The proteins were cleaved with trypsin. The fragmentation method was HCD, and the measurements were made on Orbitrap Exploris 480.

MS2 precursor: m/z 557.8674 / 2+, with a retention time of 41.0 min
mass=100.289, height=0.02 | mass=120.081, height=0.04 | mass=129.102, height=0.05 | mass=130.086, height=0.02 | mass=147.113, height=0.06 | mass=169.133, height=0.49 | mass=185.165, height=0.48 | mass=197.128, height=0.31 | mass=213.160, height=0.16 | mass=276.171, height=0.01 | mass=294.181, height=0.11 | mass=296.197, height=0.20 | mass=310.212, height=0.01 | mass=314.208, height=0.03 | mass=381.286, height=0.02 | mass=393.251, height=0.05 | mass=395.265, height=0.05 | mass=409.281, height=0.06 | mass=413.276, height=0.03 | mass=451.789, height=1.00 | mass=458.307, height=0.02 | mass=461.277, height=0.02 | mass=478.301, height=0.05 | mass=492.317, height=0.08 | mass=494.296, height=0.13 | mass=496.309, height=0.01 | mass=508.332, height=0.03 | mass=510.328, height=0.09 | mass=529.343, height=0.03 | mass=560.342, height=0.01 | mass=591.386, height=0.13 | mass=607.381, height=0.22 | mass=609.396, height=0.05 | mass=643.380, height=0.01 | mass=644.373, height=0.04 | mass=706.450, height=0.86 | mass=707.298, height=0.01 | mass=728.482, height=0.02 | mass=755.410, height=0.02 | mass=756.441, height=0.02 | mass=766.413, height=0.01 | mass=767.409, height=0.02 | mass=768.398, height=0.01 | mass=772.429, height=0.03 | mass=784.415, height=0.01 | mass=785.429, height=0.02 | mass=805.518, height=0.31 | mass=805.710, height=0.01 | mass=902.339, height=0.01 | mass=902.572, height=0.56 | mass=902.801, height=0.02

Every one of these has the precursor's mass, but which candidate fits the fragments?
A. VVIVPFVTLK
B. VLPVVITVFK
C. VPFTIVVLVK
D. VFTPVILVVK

(B)
Match counts for b and y ions: 3 for A, 13 for B, 3 for C and 2 for D.

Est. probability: 99%
Peak labels: 120.081 = Imm-F, 129.102 = y1-H2O, 130.086 = y1-NH3, 147.113 = y1, 169.133 = int(PV-CO), 185.165 = a2, 197.128 = int(PV), 213.160 = b2, 276.171 = y2-H2O, 294.181 = y2, 296.197 = int(PVV), 310.212 = b3, 314.208 = int(VIT), 381.286 = a4, 393.251 = y3, 409.281 = b4, 413.276 = int(VVIT), 451.789 = y8 2+, 461.277 = int(ITVF), 494.296 = y4, 508.332 = y9 2+, 510.328 = int(PVVIT), 607.381 = y5, 609.396 = int(PVVITV), 706.450 = y6, 805.518 = y7, 902.572 = y8